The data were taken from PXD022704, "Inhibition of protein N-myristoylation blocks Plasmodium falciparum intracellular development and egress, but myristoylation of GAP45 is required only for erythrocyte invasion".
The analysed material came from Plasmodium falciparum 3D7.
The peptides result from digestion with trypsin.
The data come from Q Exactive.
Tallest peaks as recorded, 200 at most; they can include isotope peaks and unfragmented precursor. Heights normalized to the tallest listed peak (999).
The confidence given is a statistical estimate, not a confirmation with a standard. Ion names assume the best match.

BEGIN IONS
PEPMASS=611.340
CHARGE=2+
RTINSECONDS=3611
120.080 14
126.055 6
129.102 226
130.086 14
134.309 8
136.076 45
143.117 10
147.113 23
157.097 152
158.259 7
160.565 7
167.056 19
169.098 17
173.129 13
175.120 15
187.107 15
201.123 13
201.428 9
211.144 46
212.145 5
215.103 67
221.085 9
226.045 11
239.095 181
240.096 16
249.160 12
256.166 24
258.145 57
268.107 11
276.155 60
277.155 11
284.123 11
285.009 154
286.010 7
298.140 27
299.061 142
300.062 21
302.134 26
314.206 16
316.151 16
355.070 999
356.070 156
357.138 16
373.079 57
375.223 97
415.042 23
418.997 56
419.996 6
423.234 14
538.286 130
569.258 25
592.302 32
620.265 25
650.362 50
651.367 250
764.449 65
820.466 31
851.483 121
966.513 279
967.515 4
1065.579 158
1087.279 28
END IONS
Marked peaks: 147.113 = y1 +K; 276.155 = y2 +E; 375.223 = y3 +V; 538.286 = y4 +Y; 651.367 = y5 +I; 764.449 = y6 +I; 851.483 = y7 +S; 966.513 = y8 +D; 1065.579 = y9 +V; 157.097 = b2 +GV; 256.166 = b3 +V; 130.086 = y1-NH3; 258.145 = y2-H2O; 129.102 = a2; 173.129 = int. SI-CO; 187.107 = int. VD-CO; 201.123 = int. SI; 215.103 = int. VD; 249.160 = int. IY-CO; 277.155 = int. IY; 284.123 = int. VDS-H2O; 298.140 = int. DSI-H2O; 302.134 = int. VDS; 314.206 = int. SII; 316.151 = int. DSI; 136.076 = Y immonium; 967.515 = y8 M+1
Peptide matches:
- GVVDSIIYVEK | 99%
Molecular formula: C56H92N12O18 | Theoretical neutral mass: 1220.6653 Da | Intensity explained: 46% | Bond coverage: 9 of 10 | From protein: Guanine nucleotide-exchange factor SEC12 (PF3D7_1116400, Q8IIK2) | Organism: Plasmodium falciparum | Neutral mass: 1220.665 Da | Order not shown by the fragments: G1-V2